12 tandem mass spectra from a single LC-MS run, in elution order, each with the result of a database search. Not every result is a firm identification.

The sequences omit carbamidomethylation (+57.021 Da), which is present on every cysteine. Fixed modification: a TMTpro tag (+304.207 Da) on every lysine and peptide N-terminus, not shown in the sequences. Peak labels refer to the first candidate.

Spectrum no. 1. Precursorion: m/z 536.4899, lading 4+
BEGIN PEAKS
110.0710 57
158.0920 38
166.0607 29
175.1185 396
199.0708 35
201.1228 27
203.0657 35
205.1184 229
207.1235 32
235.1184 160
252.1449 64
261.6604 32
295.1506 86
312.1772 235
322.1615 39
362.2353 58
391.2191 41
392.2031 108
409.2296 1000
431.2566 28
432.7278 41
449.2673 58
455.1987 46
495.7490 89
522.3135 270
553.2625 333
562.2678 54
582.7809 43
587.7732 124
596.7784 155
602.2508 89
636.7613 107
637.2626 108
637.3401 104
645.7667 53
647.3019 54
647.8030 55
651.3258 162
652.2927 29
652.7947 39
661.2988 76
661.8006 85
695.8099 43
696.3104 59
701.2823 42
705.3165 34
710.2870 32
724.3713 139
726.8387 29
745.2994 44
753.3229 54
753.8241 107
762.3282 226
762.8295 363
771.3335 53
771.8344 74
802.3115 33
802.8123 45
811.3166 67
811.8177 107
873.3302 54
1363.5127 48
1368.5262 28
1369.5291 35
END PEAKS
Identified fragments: 175.1185 y1+ +R | 312.1772 y2+ +H | 409.2296 y3+ +P | 205.1184 y3++ | 522.3135 y4+ +L | 261.6604 y4++ | 637.3401 y5+ +D | 724.3713 y6+ +S | 362.2353 b1+ +G | 449.2673 b2+ +S | 651.3258 b4+ +SD | 432.7278 b6++ +GR | 602.2508 b9++ +GS(ph)D | 645.7667 b10++ +S | 710.2870 b11++ +E | 811.3166 b13++ +SD | 158.0920 y1-NH3+ | 295.1506 y2-NH3+ | 391.2191 y3-H2O+ | 392.2031 y3-NH3+ | 431.2566 b2-H2O+ | 495.7490 b8-H3PO4++ | 553.2625 b9-H3PO4++ | 596.7784 b10-H3PO4++ | 636.7613 b10-H2O++ | 661.2988 b11-H3PO4++ | 701.2823 b11-H2O++ | 762.3282 b13-H3PO4++ | 802.3115 b13-H2O++ | 203.0657 int SD | 207.1235 int PH-CO | 235.1184 int PH | 110.0710 imm. H | 637.2626 b10-H2O++ iso1 | 661.8006 b11-H3PO4++ iso1 | 762.8295 b13-H3PO4++ iso1 | 802.8123 b13-H2O++ iso1 | 811.8177 b13++ iso1
Plausible peptides:
#1 GSSDGRGS(ph)DSESDLPHR, 95%
Explained intensity: 80%
Order not fixed by the main ion series: S3-D4, G5-R6, G7-D9

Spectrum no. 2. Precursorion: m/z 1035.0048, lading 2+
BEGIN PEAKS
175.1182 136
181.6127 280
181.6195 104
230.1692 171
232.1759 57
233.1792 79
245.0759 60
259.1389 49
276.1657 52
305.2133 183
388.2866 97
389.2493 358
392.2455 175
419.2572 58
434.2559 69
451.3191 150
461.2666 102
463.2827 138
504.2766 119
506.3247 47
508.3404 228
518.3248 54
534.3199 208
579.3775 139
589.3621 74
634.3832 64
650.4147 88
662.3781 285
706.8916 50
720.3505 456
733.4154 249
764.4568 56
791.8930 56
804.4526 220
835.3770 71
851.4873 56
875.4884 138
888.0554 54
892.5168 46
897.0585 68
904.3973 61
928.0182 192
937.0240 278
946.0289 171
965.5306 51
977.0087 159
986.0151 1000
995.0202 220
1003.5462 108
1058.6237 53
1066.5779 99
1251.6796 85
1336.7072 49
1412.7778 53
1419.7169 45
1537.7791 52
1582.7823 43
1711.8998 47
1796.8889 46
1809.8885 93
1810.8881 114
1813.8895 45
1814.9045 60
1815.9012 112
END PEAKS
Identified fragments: 175.1182 y1+ +R | 276.1657 y2+ +T | 389.2493 y3+ +I | 504.2766 y4+ +D | 720.3505 y6+ +SE | 835.3770 y7+ +D | 434.2559 b1+ +E | 259.1389 y2-NH3+ | 904.3973 y8-H3PO4+ | 1336.7072 y9-H3PO4+ | 1537.7791 y12-H3PO4+ | 1251.6796 b7-H3PO4+ | 1582.7823 b10-H3PO4+ | 791.8930 b10-H3PO4++ | 463.2827 a2+ | 986.0151 prec-H3PO4++ | 634.3832 int GGSK | 305.2133 cleaved tag
Plausible peptides:
#1 EGGSKS(ph)DSEDITR, 95%
Explained intensity: 36%
Order not fixed by the main ion series: G2-S6, S8-E9

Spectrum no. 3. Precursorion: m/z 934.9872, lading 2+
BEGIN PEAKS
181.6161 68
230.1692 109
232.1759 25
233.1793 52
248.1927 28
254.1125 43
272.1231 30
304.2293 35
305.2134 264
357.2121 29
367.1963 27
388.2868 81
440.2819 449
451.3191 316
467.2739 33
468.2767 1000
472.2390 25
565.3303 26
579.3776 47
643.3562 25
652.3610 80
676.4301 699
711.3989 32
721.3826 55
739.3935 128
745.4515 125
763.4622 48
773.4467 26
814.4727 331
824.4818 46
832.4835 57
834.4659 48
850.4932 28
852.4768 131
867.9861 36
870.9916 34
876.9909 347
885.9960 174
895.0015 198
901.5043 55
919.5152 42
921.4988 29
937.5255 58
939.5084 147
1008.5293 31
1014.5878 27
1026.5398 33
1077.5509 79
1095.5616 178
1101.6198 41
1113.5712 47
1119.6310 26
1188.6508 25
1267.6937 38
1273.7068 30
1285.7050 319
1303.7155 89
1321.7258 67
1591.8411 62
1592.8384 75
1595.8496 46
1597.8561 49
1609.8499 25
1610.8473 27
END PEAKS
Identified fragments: 451.3191 y1+ +K | 579.3776 y2+ +Q | 676.4301 y3+ +P | 468.2767 b1+ +Y | 565.3303 b2+ +P | 652.3610 b3+ +S | 739.3935 b4+ +S | 852.4768 b5+ +I | 939.5084 b6+ +S | 1026.5398 b7+ +S | 745.4515 y4-H3PO4+ | 832.4835 y5-H3PO4+ | 919.5152 y6-H3PO4+ | 1119.6310 y8-H3PO4+ | 1303.7155 y10-H3PO4+ | 721.3826 b4-H2O+ | 834.4659 b5-H2O+ | 921.4988 b6-H2O+ | 1008.5293 b7-H2O+ | 1095.5616 b8-H3PO4+ | 440.2819 a1+ | 711.3989 a4+ | 824.4818 a5+ | 885.9960 prec-H3PO4++ | 254.1125 int PSS-H2O | 272.1231 int PSS | 472.2390 int PSSIS | 305.2134 cleaved tag
Plausible peptides:
#1 YPSSISSS(ph)PQK, 90%
#2 YPSSISS(ph)SPQK, 10%
Explained intensity: 62%
Order not fixed by the main ion series: none

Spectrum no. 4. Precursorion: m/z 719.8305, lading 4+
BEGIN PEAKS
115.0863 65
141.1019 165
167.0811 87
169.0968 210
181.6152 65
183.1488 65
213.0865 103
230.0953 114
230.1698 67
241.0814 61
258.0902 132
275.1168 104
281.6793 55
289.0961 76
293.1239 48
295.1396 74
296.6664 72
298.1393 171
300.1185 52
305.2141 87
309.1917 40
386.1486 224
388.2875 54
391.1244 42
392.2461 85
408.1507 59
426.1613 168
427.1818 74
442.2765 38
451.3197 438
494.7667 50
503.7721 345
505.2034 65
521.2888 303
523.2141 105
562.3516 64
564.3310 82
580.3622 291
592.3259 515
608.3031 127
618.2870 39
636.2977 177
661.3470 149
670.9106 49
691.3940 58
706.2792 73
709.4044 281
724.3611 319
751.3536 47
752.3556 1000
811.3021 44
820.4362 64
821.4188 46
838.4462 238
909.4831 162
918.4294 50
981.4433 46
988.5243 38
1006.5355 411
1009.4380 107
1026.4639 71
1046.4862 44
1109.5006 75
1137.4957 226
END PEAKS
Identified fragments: 451.3197 y1+ +K | 580.3622 y2+ +E | 709.4044 y3+ +E | 838.4462 y4+ +E | 909.4831 y5+ +A | 1006.5355 y6+ +P | 503.7721 y6++ | 392.2461 b1+ +S | 521.2888 b2+ +E | 592.3259 b3+ +A | 752.3556 b4+ +C | 1009.4380 b6+ +PC | 1137.4957 b7+ +Q | 562.3516 y2-H2O+ | 281.6793 y2-H2O++ | 691.3940 y3-H2O+ | 820.4362 y4-H2O+ | 821.4188 y4-NH3+ | 988.5243 y6-H2O+ | 494.7667 y6-H2O++ | 564.3310 a3+ | 724.3611 a4+ | 981.4433 a6+ | 1109.5006 a7+ | 141.1019 int PA-CO | 169.0968 int PA | 213.0865 int PD | 230.0953 int CP-CO | 258.0902 int CP | 289.0961 int CQ | 298.1393 int PAE | 300.1185 int PDS | 386.1486 int PCQ | 427.1818 int PAEE | 305.2141 cleaved tag
Plausible peptides:
#1 SEACPCQPDSGS(ph)PLPAEEEK, 80%
#2 SEACPCQPDS(ph)GSPLPAEEEK, 20%

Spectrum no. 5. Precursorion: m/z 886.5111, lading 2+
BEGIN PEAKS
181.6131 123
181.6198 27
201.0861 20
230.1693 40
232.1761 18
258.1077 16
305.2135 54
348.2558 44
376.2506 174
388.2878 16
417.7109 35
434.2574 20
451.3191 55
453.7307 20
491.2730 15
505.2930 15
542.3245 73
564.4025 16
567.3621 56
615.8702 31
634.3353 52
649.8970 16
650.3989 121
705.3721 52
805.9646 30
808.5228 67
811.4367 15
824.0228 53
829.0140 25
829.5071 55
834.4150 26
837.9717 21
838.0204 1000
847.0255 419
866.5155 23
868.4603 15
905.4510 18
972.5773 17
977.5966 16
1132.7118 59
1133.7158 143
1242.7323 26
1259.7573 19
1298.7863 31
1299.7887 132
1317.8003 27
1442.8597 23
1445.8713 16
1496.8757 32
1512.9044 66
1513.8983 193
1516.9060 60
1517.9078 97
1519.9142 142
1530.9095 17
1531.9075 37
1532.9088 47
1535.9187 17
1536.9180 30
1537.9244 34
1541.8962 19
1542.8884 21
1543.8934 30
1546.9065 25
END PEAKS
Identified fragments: 451.3191 y1+ +K | 564.4025 y2+ +L | 808.5228 y4+ +PF | 1132.7118 y7+ +PAR | 376.2506 b1+ +A | 1298.7863 y9-H3PO4+ | 649.8970 y9-H3PO4++ | 542.3245 b3-H3PO4+ | 866.5155 b6-H3PO4+ | 348.2558 a1+ | 305.2135 cleaved tag
Plausible peptides:
#1 APS(ph)PARPFLK, 90%
Explained intensity: 14%
Order not fixed by the main ion series: P2-S3, P4-R6, P7-F8

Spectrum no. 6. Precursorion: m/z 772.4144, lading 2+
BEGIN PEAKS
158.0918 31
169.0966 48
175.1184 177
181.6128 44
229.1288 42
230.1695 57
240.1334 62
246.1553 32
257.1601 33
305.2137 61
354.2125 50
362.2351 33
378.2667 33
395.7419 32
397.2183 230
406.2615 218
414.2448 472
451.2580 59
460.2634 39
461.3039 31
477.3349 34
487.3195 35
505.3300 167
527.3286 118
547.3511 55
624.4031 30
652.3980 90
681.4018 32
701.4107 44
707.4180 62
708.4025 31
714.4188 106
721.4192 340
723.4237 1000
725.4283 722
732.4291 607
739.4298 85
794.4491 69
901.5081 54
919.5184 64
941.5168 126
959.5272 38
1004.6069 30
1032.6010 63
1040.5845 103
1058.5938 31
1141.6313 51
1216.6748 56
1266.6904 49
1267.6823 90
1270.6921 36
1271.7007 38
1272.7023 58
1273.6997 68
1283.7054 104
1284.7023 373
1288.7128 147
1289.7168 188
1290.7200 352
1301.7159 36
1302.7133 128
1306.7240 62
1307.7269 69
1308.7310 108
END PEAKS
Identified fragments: 175.1184 y1+ +R | 246.1553 y2+ +A | 414.2448 y4+ +PA | 527.3286 y5+ +L | 725.4283 y7+ +PT | 406.2615 b1+ +T | 505.3300 b2+ +V | 652.3980 b3+ +F | 158.0918 y1-NH3+ | 229.1288 y2-NH3+ | 397.2183 y4-NH3+ | 707.4180 y7-H2O+ | 708.4025 y7-NH3+ | 354.2125 y7-H2O++ | 794.4491 y8-H3PO4+ | 941.5168 y9-H3PO4+ | 1040.5845 y10-H3PO4+ | 487.3195 b2-H2O+ | 721.4192 b4-H3PO4+ | 919.5184 b6-H3PO4+ | 1032.6010 b7-H3PO4+ | 378.2667 a1+ | 477.3349 a2+ | 624.4031 a3+ | 723.4237 prec-H3PO4++ | 169.0966 int PA | 240.1334 int PAA | 305.2137 cleaved tag
Plausible peptides:
#1 TVFS(ph)PTLPAAR, 98%
Explained intensity: 57%
Order not fixed by the main ion series: P5-T6, P8-A9

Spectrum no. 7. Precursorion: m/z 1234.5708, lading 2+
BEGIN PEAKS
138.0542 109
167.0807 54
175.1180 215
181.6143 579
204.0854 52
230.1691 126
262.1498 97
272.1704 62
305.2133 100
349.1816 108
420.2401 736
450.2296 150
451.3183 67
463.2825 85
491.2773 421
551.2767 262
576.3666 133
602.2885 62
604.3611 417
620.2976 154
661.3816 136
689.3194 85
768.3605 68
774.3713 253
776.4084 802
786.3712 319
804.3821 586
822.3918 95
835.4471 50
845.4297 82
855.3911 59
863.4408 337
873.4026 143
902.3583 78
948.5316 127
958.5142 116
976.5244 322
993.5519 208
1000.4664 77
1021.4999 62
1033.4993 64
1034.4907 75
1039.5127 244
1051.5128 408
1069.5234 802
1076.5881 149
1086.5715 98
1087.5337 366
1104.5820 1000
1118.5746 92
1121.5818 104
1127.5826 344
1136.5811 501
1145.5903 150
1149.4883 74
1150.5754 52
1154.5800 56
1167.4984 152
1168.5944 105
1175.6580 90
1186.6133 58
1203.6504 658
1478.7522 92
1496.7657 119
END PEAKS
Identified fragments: 175.1180 y1+ +R | 262.1498 y2+ +S | 349.1816 y3+ +S | 450.2296 y4+ +T | 551.2767 y5+ +T | 902.3583 y8+ +PSS(ph) | 420.2401 b1+ +D | 491.2773 b2+ +A | 604.3611 b3+ +L | 661.3816 b4+ +G | 776.4084 b5+ +D | 863.4408 b6+ +S | 976.5244 b7+ +L | 1104.5820 b8+ +Q | 1203.6504 b9+ +V | 620.2976 y6-H3PO4+ | 804.3821 y8-H3PO4+ | 1167.4984 y11-H3PO4+ | 855.3911 y16-H3PO4++ | 845.4297 b6-H2O+ | 958.5142 b7-H2O+ | 1086.5715 b8-H2O+ | 1186.6133 b9-NH3+ | 463.2825 a2+ | 576.3666 a3+ | 835.4471 a6+ | 948.5316 a7+ | 1076.5881 a8+ | 1175.6580 a9+ | 305.2133 cleaved tag
Plausible peptides:
#1 DALGDSLQVPVS(ph)PSS(ph)TTSSR, 90%
#2 DALGDSLQVPVS(ph)PS(ph)STTSSR, 5%
Explained intensity: 56%
Order not fixed by the main ion series: P10-S12, P13-S15

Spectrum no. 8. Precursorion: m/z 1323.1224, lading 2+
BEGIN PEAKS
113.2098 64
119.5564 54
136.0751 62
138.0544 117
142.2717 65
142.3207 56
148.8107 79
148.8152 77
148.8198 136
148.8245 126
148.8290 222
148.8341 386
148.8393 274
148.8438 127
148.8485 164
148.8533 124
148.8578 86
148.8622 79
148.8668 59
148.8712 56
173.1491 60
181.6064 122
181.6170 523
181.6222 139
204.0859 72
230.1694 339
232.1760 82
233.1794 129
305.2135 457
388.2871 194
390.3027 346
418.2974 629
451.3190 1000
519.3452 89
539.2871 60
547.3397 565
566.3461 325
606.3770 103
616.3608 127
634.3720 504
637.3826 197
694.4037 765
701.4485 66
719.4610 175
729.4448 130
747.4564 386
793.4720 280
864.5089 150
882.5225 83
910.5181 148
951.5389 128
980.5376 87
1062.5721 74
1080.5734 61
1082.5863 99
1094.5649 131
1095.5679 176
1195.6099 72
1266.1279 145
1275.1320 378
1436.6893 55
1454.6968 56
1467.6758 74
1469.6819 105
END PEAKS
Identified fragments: 451.3190 y1+ +K | 566.3461 y2+ +D | 637.3826 y3+ +A | 694.4037 y4+ +G | 793.4720 y5+ +V | 864.5089 y6+ +A | 951.5389 y7+ +S | 1080.5734 y8+ +E | 1195.6099 y9+ +D | 418.2974 b1+ +L | 547.3397 b2+ +E | 634.3720 b3+ +S | 747.4564 b4+ +L | 910.5181 b5+ +Y | 1062.5721 y8-H2O+ | 616.3608 b3-H2O+ | 729.4448 b4-H2O+ | 1094.5649 b7-H3PO4+ | 1467.6758 b10-H3PO4+ | 390.3027 a1+ | 519.3452 a2+ | 606.3770 a3+ | 719.4610 a4+ | 882.5225 a5+ | 136.0751 imm. Y | 305.2135 cleaved tag | 1095.5679 b7-H3PO4+ iso1
Plausible peptides:
#1 LESLYS(ph)DEEDESAVGADK, 99%
Explained intensity: 59%
Order not fixed by the main ion series: S6-E9

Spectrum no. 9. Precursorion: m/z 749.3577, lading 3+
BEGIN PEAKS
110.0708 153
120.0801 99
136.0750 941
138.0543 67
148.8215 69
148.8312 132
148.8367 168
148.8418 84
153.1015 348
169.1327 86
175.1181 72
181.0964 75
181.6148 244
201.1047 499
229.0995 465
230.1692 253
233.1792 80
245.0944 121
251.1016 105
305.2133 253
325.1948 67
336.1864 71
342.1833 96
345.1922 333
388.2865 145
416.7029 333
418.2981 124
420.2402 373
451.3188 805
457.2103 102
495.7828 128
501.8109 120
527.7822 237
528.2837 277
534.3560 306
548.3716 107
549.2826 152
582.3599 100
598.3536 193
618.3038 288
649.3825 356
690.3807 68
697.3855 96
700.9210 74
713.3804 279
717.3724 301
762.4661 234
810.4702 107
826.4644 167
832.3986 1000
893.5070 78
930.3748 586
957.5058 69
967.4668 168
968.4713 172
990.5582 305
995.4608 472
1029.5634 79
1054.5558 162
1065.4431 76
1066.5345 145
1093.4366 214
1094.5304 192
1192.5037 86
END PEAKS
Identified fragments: 451.3188 y1+ +K | 598.3536 y2+ +M(ox) | 713.3804 y3+ +D | 826.4644 y4+ +L | 957.5058 y5+ +M | 1054.5558 y6+ +P | 527.7822 y6++ | 420.2402 b1+ +D | 549.2826 b2+ +E | 930.3748 b5+ +S(ph)VD | 1093.4366 b6+ +Y | 1192.5037 b7+ +V | 534.3560 y2-CH4SO+ | 649.3825 y3-CH4SO+ | 762.4661 y4-CH4SO+ | 893.5070 y5-CH4SO+ | 990.5582 y6-CH4SO+ | 495.7828 y6-CH4SO++ | 618.3038 b3-H3PO4+ | 717.3724 b4-H3PO4+ | 832.3986 b5-H3PO4+ | 995.4608 b6-H3PO4+ | 1094.5304 b7-H3PO4+ | 1065.4431 a6+ | 201.1047 int PM-CO | 229.0995 int PM | 342.1833 int PML | 457.2103 int PMLD | 136.0750 imm. Y | 305.2133 cleaved tag | 528.2837 y6++ iso1
Plausible peptides:
#1 DES(ph)VDYVPMLDM(ox)K, 90%
#2 DES(ph)VDYVPM(ox)LDMK, 5%
Explained intensity: 68%
Order not fixed by the main ion series: S3-D5

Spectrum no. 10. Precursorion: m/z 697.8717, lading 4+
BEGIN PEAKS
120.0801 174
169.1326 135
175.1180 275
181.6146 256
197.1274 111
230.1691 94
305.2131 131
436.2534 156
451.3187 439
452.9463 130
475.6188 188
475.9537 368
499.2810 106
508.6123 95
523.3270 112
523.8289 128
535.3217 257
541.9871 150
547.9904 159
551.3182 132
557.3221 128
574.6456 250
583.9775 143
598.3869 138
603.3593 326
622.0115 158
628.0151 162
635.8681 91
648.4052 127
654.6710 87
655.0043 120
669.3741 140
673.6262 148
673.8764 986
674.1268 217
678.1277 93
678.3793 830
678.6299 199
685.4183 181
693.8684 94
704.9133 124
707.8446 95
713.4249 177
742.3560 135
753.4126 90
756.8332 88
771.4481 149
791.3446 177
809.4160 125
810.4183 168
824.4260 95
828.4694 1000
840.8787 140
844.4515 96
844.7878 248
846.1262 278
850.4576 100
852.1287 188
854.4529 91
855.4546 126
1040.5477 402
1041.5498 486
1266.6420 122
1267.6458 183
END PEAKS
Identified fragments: 175.1180 y1+ +R | 603.3593 y5+ | 771.4481 y7+ +PA | 828.4694 y8+ +G | 1040.5477 y10+ +PD | 1266.6420 y12+ +PE | 436.2534 b1+ +M | 535.3217 b2+ +V | 648.4052 b3+ +I | 523.3270 b6++ +QLR | 120.0801 imm. F | 305.2131 cleaved tag | 523.8289 b6++ iso1 | 1041.5498 y10+ iso1 | 1267.6458 y12+ iso1
Plausible peptides:
#1 MVIQLRPGRS(ph)PEPDGPAPAFLR, 90%
Explained intensity: 31%
Order not fixed by the main ion series: Q4-R6, P7-S10, P11-E12, P13-D14, P16-A17, P18-L21

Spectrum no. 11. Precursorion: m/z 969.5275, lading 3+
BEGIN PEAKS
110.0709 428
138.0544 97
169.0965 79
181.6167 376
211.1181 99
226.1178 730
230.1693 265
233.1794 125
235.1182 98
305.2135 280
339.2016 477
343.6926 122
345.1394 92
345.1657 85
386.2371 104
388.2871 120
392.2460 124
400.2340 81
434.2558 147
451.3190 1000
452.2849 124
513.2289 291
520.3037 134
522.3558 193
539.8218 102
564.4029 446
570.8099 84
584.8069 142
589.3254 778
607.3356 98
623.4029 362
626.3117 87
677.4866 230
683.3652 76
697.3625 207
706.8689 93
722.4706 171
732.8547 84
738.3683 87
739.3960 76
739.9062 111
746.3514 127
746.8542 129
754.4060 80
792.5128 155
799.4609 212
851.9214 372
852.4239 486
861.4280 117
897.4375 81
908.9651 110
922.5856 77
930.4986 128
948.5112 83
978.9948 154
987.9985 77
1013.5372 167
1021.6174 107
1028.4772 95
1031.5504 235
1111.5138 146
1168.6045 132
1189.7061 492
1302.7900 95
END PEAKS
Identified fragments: 451.3190 y1+ +K | 564.4029 y2+ +L | 677.4866 y3+ +I | 792.5128 y4+ +D | 1021.6174 y6+ +TQ | 1189.7061 y8+ +PA | 1302.7900 y9+ +L | 392.2460 b1+ +S | 520.3037 b2+ +Q | 897.4375 b5+ +S(ph)PL | 1028.4772 b6+ +M | 746.3514 b10++ | 589.3254 b3-H3PO4+ | 799.4609 b5-H3PO4+ | 930.4986 b6-H3PO4+ | 1031.5504 b7-H3PO4+ | 1111.5138 b7-H2O+ | 1168.6045 b8-H3PO4+ | 584.8069 b8-H3PO4++ | 697.3625 b10-H3PO4++ | 169.0965 int PA | 226.1178 int PQ | 235.1182 int HP | 339.2016 int PQI | 345.1394 int TQD | 452.2849 int PQIL | 513.2289 int PATQD | 626.3117 int PATQDI | 110.0709 imm. H | 305.2135 cleaved tag | 746.8542 b10++ iso1
Plausible peptides:
#1 SQS(ph)PLMTHPQILPATQDILK, 99%
Explained intensity: 62%
Order not fixed by the main ion series: S3-L5, T7-Q10, P13-A14, T15-Q16

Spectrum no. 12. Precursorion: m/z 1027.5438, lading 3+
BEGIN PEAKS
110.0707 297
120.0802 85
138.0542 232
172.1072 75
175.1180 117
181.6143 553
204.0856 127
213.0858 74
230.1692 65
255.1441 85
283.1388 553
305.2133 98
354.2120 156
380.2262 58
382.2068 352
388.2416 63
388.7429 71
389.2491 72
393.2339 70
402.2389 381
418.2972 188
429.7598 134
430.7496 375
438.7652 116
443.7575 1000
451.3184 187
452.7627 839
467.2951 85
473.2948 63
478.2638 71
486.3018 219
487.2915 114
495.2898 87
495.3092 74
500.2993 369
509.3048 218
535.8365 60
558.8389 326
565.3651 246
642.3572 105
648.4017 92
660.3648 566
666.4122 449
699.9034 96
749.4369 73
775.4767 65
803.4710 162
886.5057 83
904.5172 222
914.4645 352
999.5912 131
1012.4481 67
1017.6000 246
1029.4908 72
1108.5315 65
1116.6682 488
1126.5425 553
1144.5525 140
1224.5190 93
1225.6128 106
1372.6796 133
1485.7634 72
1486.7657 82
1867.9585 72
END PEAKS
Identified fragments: 175.1180 y1+ +R | 389.2491 y3+ +TL | 660.3648 y6+ +PSS | 1012.4481 y9+ +ANS(ph) | 1224.5190 y11+ +PD | 418.2972 b1+ +L | 565.3651 b2+ +F | 666.4122 b3+ +T | 803.4710 b4+ +H | 402.2389 b4++ | 904.5172 b5+ +T | 452.7627 b5++ | 1017.6000 b6+ +I | 509.3048 b6++ | 1116.6682 b7+ +V | 558.8389 b7++ | 699.9034 b10++ +PGQ | 749.4369 b11++ +V | 642.3572 y6-H2O+ | 914.4645 y9-H3PO4+ | 1029.4908 y10-H3PO4+ | 1126.5425 y11-H3PO4+ | 1225.6128 y12-H3PO4+ | 1372.6796 y13-H3PO4+ | 1485.7634 y14-H3PO4+ | 648.4017 b3-H2O+ | 393.2339 b4-H2O++ | 886.5057 b5-H2O+ | 443.7575 b5-H2O++ | 999.5912 b6-H2O+ | 500.2993 b6-H2O++ | 775.4767 a4+ | 213.0858 int PD | 283.1388 int PGQ | 382.2068 int VPGQ | 495.2898 int PGQVL | 110.0707 imm. H | 120.0802 imm. F | 305.2133 cleaved tag | 1486.7657 y14-H3PO4+ iso1
Plausible peptides:
#1 LFTHTIVPGQVLFVPDANS(ph)PSSTLR, 98%
Explained intensity: 75%
Order not fixed by the main ion series: P8-Q10, L12-V14, P15-D16, A17-S19, P20-S22, T23-L24

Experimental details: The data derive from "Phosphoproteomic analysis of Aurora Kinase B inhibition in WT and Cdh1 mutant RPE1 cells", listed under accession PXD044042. This one is from Homo sapiens. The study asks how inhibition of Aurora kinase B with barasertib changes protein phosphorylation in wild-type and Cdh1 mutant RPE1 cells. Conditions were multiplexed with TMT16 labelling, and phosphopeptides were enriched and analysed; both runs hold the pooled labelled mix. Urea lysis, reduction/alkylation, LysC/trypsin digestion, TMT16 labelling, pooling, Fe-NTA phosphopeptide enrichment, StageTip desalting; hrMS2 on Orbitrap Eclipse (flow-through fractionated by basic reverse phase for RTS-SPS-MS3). Conditions of this sample: strain: RPE1; material: cells; tmt mix: wild type and Cdh1 mutant, barasertib and untreated. Digestion enzyme: trypsin. Recorded with HCD fragmentation (instrument: Orbitrap Eclipse).